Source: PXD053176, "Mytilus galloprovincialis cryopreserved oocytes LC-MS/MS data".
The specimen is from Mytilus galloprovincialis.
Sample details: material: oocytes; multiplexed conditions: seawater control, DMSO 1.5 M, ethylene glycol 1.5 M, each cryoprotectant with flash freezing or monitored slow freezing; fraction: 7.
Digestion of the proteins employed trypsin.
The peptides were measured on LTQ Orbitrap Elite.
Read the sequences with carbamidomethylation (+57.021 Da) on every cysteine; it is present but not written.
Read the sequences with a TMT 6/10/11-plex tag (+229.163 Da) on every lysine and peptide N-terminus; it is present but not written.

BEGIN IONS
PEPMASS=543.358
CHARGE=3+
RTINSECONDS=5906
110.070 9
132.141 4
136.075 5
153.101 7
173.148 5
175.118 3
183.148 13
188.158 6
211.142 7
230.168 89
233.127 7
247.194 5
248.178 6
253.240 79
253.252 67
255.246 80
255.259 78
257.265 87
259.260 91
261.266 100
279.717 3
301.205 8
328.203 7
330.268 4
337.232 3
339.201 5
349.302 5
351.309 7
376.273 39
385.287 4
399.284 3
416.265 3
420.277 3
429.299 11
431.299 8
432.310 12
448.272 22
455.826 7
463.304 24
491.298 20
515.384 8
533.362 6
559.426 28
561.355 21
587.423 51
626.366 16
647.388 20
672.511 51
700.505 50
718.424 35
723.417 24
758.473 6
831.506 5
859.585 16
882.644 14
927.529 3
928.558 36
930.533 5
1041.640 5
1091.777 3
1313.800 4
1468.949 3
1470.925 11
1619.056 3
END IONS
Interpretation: KIPIAGVDK
Conf.: good
Next best: none found
Mods: only the fixed ones | Molecular formula: C67[13C]12H137N14[15N]3O18 | Calculated monoisotopic mass: 1627.0641 Da | Bond coverage: 7 of 8 | Protein's organism: Mytilus galloprovincialis | Neutral mass: 1627.052 Da | Stretches of unproven order: G6-V7
Annotated peaks: cleaved tag = 230.168; b1 = 587.423; a2 = 672.511; b2 = 700.505; y1 = 376.273; y7 = 928.558; y5 = 718.424; a1 = 559.426; y4 = 647.388; y2 = 491.298; b4++ = 455.826; y6 = 831.506; y8 = 1041.640; int. PIAG = 339.201; b3++ = 399.284